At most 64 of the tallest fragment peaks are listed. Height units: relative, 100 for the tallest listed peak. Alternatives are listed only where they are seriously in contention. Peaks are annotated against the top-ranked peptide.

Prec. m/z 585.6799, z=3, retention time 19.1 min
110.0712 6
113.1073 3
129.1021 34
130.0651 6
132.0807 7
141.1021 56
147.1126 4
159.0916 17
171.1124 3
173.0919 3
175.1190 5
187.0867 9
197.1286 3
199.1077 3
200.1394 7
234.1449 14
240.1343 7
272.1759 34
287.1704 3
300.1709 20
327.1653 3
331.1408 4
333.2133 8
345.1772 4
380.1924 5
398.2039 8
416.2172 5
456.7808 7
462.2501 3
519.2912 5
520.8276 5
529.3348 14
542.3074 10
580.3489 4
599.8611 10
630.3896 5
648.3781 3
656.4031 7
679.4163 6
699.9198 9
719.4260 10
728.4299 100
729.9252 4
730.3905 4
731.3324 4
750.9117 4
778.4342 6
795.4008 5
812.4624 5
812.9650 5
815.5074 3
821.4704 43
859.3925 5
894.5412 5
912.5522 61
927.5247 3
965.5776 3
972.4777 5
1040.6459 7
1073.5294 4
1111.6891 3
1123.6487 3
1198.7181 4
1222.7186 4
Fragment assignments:
| m/z | ion |
|---|---|
| 147.1126 | y1 +K |
| 234.1449 | y2 +S |
| 333.2133 | y3 +V |
| 529.3348 | y5 +PV |
| 912.5522 | y9 |
| 456.7808 | y9 2+ |
| 1040.6459 | y10 +K |
| 520.8276 | y10 2+ |
| 1111.6891 | y11 +A |
| 1198.7181 | y12 +S |
| 599.8611 | y12 2+ |
| 656.4031 | y13 2+ +L |
| 699.9198 | y14 2+ +S |
| 728.4299 | y15 2+ +G |
| 821.4704 | y16 2+ +W |
| 300.1709 | b2 +IW |
| 129.1021 | y1-H2O |
| 894.5412 | y9-H2O |
| 719.4260 | y15-H2O 2+ |
| 812.4624 | y16-H2O 2+ |
| 812.9650 | y16-NH3 2+ |
| 462.2501 | b9-NH3 2+ |
| 272.1759 | a2 |
| 171.1124 | int(TP-CO) |
| 197.1286 | int(PV) |
| 199.1077 | int(TP) |
| 200.1394 | int(AK) |
| 287.1704 | int(SAK) |
| 331.1408 | int(WGS) |
| 345.1772 | int(GSLS) |
| 580.3489 | int(PGKTPV) |
| 159.0916 | W immonium |
Leading candidate: IWGSLSAKPGKTPVVSK, 99%
Chemical formula: C81H135N21O22
Precursor error: +5.0 ppm
Cleavages seen: 12 of 16
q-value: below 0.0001
Order not fixed by the main ion series: P9-T12, P13-V14

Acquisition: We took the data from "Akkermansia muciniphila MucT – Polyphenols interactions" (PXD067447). Source organism: Akkermansia muciniphila ATCC BAA-835. The sample: strain: MucT (ATCC BAA-835); material: cells; medium: basal medium; treatment: vehicle control; time: 21 h. Protease: trypsin. Fragment spectra were generated by HCD and measured on Orbitrap Exploris 480.